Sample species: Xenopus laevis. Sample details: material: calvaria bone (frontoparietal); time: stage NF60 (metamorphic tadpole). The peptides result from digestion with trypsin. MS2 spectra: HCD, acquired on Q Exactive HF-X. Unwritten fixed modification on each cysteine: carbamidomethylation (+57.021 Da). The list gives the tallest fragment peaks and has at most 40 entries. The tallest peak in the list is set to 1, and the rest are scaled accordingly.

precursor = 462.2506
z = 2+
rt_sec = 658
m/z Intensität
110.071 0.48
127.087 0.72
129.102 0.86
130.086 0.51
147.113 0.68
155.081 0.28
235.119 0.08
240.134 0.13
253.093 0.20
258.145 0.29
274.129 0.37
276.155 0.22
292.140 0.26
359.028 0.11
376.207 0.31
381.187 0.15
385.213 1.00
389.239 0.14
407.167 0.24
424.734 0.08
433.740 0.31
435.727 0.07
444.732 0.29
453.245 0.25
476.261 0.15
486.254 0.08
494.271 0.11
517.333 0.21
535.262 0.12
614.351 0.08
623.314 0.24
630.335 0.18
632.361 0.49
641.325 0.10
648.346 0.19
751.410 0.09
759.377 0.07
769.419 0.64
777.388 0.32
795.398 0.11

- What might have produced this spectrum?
  1) GPHDKLEK | 99%

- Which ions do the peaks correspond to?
  147.11 is y1 +K; 276.16 is y2 +E; 389.24 is y3 +L; 517.33 is y4 +K; 632.36 is y5 +D; 769.42 is y6 +H; 385.21 is y6++; 433.74 is y7++ +P; 155.08 is b2 +GP; 292.14 is b3 +H; 407.17 is b4 +D; 535.26 is b5 +K; 648.35 is b6 +L; 777.39 is b7 +E; 129.10 is y1-H2O; 130.09 is y1-NH3; 258.15 is y2-H2O; 614.35 is y5-H2O; 751.41 is y6-H2O; 376.21 is y6-H2O++; 424.73 is y7-H2O++; 274.13 is b3-H2O; 630.34 is b6-H2O; 759.38 is b7-H2O; 127.09 is a2; 453.25 is precursor-H2O++; 235.12 is int. PH; 253.09 is int. HD; 381.19 is int. HDK; 486.25 is int. DKLE; 494.27 is int. HDKL; 110.07 is immonium H